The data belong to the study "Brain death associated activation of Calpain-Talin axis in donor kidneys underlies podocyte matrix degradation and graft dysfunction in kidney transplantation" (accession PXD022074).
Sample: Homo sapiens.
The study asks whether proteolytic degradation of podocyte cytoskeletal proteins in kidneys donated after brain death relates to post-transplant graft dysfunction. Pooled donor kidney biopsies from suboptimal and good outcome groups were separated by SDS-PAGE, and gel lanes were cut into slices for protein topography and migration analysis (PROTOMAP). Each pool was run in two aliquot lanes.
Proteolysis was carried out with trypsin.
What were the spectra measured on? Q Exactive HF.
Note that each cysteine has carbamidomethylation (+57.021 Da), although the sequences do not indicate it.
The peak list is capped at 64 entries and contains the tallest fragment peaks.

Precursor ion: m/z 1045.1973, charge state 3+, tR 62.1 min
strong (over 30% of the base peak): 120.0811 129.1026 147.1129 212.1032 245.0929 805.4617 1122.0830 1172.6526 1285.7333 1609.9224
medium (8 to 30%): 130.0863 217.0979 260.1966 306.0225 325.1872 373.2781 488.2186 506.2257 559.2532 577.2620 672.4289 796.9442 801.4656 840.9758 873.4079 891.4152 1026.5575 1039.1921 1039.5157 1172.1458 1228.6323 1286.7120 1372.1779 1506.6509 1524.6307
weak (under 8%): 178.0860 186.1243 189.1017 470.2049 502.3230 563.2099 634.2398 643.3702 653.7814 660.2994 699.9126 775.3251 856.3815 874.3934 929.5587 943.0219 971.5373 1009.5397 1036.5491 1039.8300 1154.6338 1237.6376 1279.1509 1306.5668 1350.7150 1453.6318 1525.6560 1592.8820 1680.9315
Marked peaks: 805.46 = y14++, 1609.92 = y14, 212.10 = int PN, 1285.73 = y11, 120.08 = imm F, 245.09 = b2-H2O, 1172.65 = y10, 147.11 = y1, 129.10 = y1-H2O, 1122.08 = y21++, 1039.52 = precursor-NH3+++, 488.22 = b4-H2O, 260.20 = y2, 325.19 = int PNI, 801.47 = y7, 672.43 = y6, 873.41 = b8-H2O, 840.98 = y15++, 1506.65 = b15-H2O, 1228.63 = y23++, 577.26 = b5, 130.09 = y1-NH3, 559.25 = b5-H2O, 891.42 = b8, 796.94 = y14-NH3++, 1524.63 = b15, 506.23 = b4, 373.28 = y3, 1039.19 = precursor-H2O+++, 1372.18 = y26++, 643.37 = y11++, 1279.15 = y24++, 1680.93 = y15, 874.39 = b8-NH3, 660.30 = b6-H2O, 1592.88 = y14-NH3, 929.56 = y8, 186.12 = int GK, 502.32 = y4, 1154.63 = y10-H2O, 775.33 = b7-NH3, 699.91 = y12++, 1306.57 = b13, 178.09 = a1, 971.54 = y18++, 943.02 = y17++, 1453.63 = b14, 653.78 = b13++
Sequence: (ac)-YGKDATNVGDEGGFAPNILENKEGLELLK (0.90)
Elemental formula: C138H217N35O48
Matched intensity: 88%
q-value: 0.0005
Protein match: Alpha-enolase (ENO1, P06733)
Order taken from the database: Y1-K3, N7-V8, G9-E11, P16-N17, E20-N21, G24-L25